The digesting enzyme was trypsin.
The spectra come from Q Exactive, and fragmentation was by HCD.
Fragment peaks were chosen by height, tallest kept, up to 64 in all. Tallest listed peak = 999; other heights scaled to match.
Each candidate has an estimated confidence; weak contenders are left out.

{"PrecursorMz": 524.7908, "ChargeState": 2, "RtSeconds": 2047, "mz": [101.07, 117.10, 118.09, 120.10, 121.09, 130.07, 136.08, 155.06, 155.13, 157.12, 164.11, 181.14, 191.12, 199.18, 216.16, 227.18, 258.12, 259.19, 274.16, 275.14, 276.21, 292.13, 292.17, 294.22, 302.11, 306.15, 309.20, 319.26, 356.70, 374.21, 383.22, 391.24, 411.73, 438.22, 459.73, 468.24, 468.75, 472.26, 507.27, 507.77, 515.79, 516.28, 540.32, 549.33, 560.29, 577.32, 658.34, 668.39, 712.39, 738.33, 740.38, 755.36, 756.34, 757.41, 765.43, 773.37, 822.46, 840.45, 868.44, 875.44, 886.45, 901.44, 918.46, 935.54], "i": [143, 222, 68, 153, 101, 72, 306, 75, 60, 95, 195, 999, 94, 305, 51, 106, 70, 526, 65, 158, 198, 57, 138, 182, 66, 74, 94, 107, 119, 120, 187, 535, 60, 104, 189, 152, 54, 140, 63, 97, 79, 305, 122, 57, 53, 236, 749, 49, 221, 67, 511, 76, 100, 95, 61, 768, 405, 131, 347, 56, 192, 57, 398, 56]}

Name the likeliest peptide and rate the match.
IR(+6)DWYQR(+6)
Confidence: almost certain
Next best: n/a

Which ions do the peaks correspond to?
mz,ion
181.14,y1
773.37,y5
658.34,y4
391.24,b3
259.19,b2-NH3
740.38,b5
918.46,y6-NH3
868.44,b6
136.08,Imm-Y
516.28,prec-NH3(2+)
577.32,b4
712.39,a5
276.21,b2
164.11,y1-NH3
459.73,y6-NH3(2+)
468.24,y6(2+)
101.07,Imm-Q
472.26,y3
292.17,y2-NH3
840.45,a6
374.21,b3-NH3
756.34,y5-NH3
309.20,y2
515.79,prec-H2O(2+)
755.36,y5-H2O
302.11,int. DW
292.13,int. YQ
549.33,a4
560.29,b4-NH3

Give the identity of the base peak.
At m/z 181.14 the ion is y1, which denotes the last residue (R), charge 1+.

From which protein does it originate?
Keratin, type I cytoskeletal 14 (KRT14, P02533), residues 147 to 153; the same sequence is also encoded elsewhere (other genes: 2).